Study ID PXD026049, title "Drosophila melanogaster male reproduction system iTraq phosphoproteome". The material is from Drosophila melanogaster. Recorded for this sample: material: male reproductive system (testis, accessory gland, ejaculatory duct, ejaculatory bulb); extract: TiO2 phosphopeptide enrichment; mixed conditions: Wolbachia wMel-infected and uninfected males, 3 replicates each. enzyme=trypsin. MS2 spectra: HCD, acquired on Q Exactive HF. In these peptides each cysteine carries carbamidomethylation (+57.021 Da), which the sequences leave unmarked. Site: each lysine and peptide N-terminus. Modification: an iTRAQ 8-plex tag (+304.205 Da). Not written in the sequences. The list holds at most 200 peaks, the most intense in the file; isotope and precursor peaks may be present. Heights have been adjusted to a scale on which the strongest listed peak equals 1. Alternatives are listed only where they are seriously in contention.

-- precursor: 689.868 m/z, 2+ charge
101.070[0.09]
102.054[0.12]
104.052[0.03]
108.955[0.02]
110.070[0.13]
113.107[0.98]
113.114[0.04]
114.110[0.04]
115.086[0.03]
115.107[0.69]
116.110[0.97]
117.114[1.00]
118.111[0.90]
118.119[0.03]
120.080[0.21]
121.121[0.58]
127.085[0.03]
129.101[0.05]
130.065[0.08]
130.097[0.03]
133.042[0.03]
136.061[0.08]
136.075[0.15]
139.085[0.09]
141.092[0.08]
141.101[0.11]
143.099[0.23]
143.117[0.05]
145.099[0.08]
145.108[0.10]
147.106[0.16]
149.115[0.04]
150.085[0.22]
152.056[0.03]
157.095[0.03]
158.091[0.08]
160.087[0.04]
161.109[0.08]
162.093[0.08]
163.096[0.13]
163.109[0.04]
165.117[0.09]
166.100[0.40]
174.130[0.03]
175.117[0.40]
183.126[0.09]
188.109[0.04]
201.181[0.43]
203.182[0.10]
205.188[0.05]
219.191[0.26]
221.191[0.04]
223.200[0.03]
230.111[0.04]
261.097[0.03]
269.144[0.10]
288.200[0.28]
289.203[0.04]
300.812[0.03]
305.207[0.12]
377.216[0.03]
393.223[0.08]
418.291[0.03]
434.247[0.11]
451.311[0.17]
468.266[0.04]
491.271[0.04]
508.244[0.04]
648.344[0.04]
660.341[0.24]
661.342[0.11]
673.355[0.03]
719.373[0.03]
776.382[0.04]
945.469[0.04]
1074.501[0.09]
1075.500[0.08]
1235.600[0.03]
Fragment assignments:
ion	m/z
y1 +R	175.117
y2 +I	288.200
y5 +GWE	660.341
y8 +GID	945.469
b1 +E	434.247
b2 +G	491.271
b4 +ID	719.373
y1-NH3	158.091
imm E	102.054
cleaved tag	305.207
reporter	113.107
reporter	113.114
reporter	114.110
reporter	115.107
reporter	116.110
reporter	117.114
reporter	118.111
reporter	118.119
reporter	121.121
y2 isotope	289.203
y5 isotope	661.342
Proposed peptide: EGIDGWEIR
Assignment confidence: 0.98
Other candidates: nothing close
Theoretical neutral mass: 1377.7195 Da | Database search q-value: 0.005 | Protein match: Cytochrome c oxidase subunit 5A, mitochondrial (COX5A, Q94514)